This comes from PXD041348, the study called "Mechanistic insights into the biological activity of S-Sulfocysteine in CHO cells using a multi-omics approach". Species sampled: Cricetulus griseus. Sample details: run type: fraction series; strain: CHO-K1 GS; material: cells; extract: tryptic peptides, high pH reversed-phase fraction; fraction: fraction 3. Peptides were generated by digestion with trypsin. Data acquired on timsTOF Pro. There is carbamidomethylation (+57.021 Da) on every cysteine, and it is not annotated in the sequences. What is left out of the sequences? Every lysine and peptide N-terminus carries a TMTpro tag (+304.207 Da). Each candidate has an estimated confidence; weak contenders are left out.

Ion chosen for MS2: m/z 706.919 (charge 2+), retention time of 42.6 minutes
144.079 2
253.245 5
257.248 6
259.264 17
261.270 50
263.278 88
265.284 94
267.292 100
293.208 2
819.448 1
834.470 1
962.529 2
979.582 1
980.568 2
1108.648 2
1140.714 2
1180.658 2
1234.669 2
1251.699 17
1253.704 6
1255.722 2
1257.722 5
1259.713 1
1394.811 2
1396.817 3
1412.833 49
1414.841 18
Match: EATLDQK
Confidence in the match: 90%
Runners-up: none
Mods: only the fixed ones; Backbone bonds with an ion: 2 of 6; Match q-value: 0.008; Observed mass: 1411.823 Da
Peak assignments:
b6 962.529
y6 979.582
precursor 1412.833